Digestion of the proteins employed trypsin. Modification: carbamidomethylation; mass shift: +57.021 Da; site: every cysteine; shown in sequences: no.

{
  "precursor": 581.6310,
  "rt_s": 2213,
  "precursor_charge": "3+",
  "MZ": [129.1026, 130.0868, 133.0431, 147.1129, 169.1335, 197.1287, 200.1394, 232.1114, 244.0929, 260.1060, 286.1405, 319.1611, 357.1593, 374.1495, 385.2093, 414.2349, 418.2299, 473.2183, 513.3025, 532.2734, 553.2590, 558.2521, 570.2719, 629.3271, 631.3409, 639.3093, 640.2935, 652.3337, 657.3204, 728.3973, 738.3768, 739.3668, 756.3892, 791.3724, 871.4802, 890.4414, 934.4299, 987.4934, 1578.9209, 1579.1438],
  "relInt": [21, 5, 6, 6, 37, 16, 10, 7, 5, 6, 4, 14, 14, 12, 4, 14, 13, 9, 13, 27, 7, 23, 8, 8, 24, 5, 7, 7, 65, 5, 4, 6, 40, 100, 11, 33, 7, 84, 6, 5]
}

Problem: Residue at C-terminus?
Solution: Lysine (K)

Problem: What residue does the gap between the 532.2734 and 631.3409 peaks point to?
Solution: They sit 99.0675 apart, and that matches valine (V) (residue mass 99.0684).

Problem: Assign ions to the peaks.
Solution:
* 147.1129 = y(1)
* 319.1611 = y(3)
* 418.2299 = y(4)
* 532.2734 = y(5)
* 631.3409 = y(6)
* 791.3724 = y(7)
* 890.4414 = y(8)
* 987.4934 = y(9)
* 244.0929 = b(2)
* 558.2521 = b(5)
* 657.3204 = b(6)
* 756.3892 = b(7)
* 129.1026 = y(1)-H2O
* 130.0868 = y(1)-NH3
* 639.3093 = b(6)-H2O
* 640.2935 = b(6)-NH3
* 738.3768 = b(7)-H2O
* 739.3668 = b(7)-NH3
* 629.3271 = a(6)
* 728.3973 = a(7)
* 169.1335 = VP-CO internal
* 197.1287 = VP internal
* 232.1114 = VC-CO internal
* 260.1060 = VC internal
* 286.1405 = GEV internal
* 357.1593 = PVC internal
* 374.1495 = CVN internal
* 385.2093 = GEVV internal
* 414.2349 = KGEV internal
* 473.2183 = VCVN internal
* 570.2719 = PVCVN internal
* 133.0431 = imm(C(cam))

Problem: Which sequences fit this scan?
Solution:
1. NEKGEVVPVCVNVGDK (99%)